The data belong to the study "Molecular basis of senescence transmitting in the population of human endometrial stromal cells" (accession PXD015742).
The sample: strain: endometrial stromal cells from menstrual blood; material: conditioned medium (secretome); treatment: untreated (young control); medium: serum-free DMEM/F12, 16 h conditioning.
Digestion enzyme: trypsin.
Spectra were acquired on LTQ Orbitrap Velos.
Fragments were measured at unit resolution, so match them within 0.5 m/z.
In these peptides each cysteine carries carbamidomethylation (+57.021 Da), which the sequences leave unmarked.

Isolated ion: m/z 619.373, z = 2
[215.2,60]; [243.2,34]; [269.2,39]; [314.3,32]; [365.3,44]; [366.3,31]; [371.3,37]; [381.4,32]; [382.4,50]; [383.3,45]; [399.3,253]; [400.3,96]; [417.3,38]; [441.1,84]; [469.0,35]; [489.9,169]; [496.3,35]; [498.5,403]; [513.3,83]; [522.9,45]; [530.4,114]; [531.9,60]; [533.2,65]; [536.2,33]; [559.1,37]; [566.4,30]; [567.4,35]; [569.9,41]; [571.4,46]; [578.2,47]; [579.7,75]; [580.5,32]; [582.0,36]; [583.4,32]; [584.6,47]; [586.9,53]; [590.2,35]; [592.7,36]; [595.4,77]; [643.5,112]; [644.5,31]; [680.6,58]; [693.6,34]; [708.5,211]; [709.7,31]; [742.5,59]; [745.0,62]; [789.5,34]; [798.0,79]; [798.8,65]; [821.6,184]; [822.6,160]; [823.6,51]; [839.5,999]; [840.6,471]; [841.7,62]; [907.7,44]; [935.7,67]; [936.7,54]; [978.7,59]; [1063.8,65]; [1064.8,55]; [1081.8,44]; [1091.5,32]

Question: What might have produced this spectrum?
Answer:
1) VDIAVPLRAGAR (prob. 0.99)

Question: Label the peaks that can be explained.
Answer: 530.4 = y5, 643.5 = y6, 839.5 = y8, 569.9 = y11 2+, 215.2 = b2, 399.3 = b4, 498.5 = b5, 595.4 = b6, 708.5 = b7, 935.7 = b9, 1063.8 = b11, 513.3 = y5-NH3, 821.6 = y8-H2O, 371.3 = a4, 567.4 = a6, 680.6 = a7, 907.7 = a9, 400.3 = b4 isotope, 644.5 = y6 isotope, 709.7 = b7 isotope, 840.6 = y8 isotope, 1064.8 = b11 isotope

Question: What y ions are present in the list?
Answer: y5, y6, y8 and y11.